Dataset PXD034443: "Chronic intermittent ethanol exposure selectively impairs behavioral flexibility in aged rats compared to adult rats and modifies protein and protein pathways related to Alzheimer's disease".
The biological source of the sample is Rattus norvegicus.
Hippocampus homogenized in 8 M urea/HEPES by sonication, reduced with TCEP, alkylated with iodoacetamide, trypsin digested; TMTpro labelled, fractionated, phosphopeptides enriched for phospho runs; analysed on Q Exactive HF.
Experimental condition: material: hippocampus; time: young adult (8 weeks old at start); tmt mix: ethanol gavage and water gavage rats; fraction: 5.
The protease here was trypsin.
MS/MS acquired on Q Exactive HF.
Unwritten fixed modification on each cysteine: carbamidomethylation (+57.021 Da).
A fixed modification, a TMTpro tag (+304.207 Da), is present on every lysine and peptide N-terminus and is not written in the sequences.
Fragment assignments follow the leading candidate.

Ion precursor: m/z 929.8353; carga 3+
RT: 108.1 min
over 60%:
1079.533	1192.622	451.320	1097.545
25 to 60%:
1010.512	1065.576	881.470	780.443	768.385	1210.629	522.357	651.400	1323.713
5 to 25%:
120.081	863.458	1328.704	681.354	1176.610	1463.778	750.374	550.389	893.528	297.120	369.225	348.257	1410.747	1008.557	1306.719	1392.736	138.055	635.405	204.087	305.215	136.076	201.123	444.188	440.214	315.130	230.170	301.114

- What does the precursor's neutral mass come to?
  Taking the proton mass 1.00728 off the m/z and then multiplying by 3 gives 2786.484 Da.

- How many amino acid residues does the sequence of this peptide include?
  Length: 20 residues.

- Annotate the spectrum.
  {"immonium F": 120.08, "int. SL": 201.12, "int. QGD": 301.11, "intact tag": 305.22, "y1": 451.32, "y2": 522.36, "y3": 651.40, "b3": 681.35, "b4-H2O": 750.37, "b4": 768.39, "y4": 780.44, "b5-H2O": 863.46, "b5": 881.47, "y5": 893.53, "y6": 1008.56, "b6": 1010.51, "y7": 1065.58, "b7-H2O": 1079.53, "b7": 1097.55, "y8-NH3": 1176.61, "b8-H2O": 1192.62, "b8": 1210.63, "y9": 1306.72, "b9": 1323.71, "b10-H2O": 1392.74, "b10": 1410.75, "b11-H2O": 1463.78}

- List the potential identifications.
  NFDSLESLISAIQGDIEEAK, probability 99%

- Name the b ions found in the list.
  b3, b4, b5, b6, b7, b8, b9 and b10.